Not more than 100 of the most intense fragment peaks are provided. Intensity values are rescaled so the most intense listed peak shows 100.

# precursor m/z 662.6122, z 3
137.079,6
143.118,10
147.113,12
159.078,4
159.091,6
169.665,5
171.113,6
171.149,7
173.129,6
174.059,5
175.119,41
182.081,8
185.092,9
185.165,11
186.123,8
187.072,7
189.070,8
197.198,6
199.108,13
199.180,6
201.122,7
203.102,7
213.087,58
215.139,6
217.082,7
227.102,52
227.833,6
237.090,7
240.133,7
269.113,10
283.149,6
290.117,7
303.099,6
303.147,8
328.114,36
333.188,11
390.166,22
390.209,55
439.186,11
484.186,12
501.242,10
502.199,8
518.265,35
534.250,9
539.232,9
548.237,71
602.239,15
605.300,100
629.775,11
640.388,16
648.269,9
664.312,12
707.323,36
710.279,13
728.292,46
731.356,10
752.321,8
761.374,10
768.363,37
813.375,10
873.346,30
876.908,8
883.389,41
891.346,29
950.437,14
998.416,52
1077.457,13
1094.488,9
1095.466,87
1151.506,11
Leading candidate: MGTPDPEYPDDYSQGGTR
Match confidence: 99%
Modified residues: none
Elemental formula: C83H120N22O33S
Monoisotopic mass: 1984.8109 Da
Precursor mass error: +2.0 ppm
Intensity explained: 71%
Order not fixed by the main ion series: M1-G2, P4-D5, P6-E7, G16-T17
Assigned peaks: 159.078 -> int GT, 171.113 -> int TP-CO, 175.119 -> y1, 185.092 -> int PD-CO, 189.070 -> b2, 199.108 -> int TP, 213.087 -> int PD, 227.102 -> int PE, 290.117 -> b3, 328.114 -> int PDD, 333.188 -> y3, 390.166 -> int PEY, 390.209 -> y4, 484.186 -> b5-H2O, 501.242 -> y5-NH3, 502.199 -> b5, 518.265 -> y5, 539.232 -> y10-H2O²⁺, 548.237 -> y10²⁺, 605.300 -> y6, 629.775 -> y11²⁺, 710.279 -> b7-H2O, 728.292 -> b7, 768.363 -> y7, 873.346 -> b8-H2O, 883.389 -> y8, 891.346 -> b8, 998.416 -> y9, 1077.457 -> y10-H2O, 1095.466 -> y10

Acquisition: The sample under study is from Homo sapiens. Sample details: strain: LoVo. Peptides were generated by digestion with trypsin. Fragmentation type: HCD.